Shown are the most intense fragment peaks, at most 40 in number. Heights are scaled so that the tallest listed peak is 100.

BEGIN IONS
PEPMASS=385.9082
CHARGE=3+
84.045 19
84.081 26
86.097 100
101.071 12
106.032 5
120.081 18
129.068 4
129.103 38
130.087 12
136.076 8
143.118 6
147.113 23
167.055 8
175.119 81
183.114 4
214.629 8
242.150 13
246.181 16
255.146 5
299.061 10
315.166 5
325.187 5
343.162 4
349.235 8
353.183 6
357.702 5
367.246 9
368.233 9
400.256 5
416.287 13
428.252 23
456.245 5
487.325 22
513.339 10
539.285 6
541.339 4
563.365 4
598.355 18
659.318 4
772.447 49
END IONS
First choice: IKADIQAGLVK (99%)
Elemental formula: C52H94N14O15
Monoisotopic mass: 1154.7023 Da
Intensity explained: 58%
Cleavages seen: 6 of 10
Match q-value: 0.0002
Neutral mass: 1154.703 Da
Order not fixed by the main ion series: I1-D4, G8-L9
Fragment matches: imm. Q-NH3 = 84.045, imm. K-NH3 = 84.081, imm. L/I = 86.097, imm. Q = 101.071, y1-H2O+ = 129.103, y1-NH3+ = 130.087, y1+ = 147.113, b4++ = 214.629, internal AGL = 242.150, y2+ = 246.181, internal KAD = 315.166, a4+ = 400.256, y4+ = 416.287, b4+ = 428.252, y5+ = 487.325, a5+ = 513.339, b5+ = 541.339, y6-NH3+ = 598.355

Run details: The sample analysed here came from Flavobacterium johnsoniae. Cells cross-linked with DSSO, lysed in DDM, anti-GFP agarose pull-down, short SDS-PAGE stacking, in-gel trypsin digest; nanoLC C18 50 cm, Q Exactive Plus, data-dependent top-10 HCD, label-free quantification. Sample details: strain: CJ1827 (streptomycin-resistant derivative of ATCC 17061); material: cell lysate; medium: Casitone Yeast Extract (CYE); extract: anti-GFP co-immunoprecipitation after DSSO cross-linking. The proteins had been digested by trypsin. Mass spectrometer: Q Exactive Plus. Charge deconvolution was applied to those fragments whose charge was readable.